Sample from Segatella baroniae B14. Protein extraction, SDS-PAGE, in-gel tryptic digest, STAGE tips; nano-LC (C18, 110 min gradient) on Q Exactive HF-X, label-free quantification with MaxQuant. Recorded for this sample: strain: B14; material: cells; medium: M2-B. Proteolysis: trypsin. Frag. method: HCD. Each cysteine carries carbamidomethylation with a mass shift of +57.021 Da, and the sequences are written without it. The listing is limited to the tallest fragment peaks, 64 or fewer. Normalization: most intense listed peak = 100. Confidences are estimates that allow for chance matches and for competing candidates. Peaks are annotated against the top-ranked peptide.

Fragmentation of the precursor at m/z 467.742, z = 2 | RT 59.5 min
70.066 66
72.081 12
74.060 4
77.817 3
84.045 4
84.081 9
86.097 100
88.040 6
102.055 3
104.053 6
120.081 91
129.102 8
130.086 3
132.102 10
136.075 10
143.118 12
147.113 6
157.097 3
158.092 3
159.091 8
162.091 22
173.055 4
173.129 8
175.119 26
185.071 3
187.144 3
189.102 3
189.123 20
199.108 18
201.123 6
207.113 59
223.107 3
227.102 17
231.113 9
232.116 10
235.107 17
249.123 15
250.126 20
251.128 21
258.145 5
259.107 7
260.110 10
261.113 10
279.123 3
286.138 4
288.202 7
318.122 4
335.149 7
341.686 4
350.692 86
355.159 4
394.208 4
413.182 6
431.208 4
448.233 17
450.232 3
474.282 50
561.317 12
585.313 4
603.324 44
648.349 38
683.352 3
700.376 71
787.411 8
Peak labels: 175.12 = y1; 288.20 = y2; 474.28 = y3; 603.32 = y4; 700.38 = y5; 350.69 = y5^2+; 787.41 = y6; 394.21 = y6^2+; 235.11 = b2; 158.09 = y1-NH3; 585.31 = y4-H2O; 683.35 = y5-NH3; 341.69 = y5-H2O^2+; 207.11 = a2; 199.11 = internal-PE-CO; 227.10 = internal-PE; 413.18 = internal-PEW; 70.07 = immonium P; 84.05 = immonium E-H2O; 86.10 = immonium L/I; 102.06 = immonium E; 120.08 = immonium F; 159.09 = immonium W
Best hit: FSPEWIR
P(correct): 99%
Modified residues: none | Monoisotopic mass: 933.4709 Da | Matched intensity: 66% | Backbone bonds with an ion: 6 of 6 | From protein: DUF6850 domain-containing protein (PBR_1379, D8DSX7) | Protein positions: 205-211 | Residues the ladder does not order: none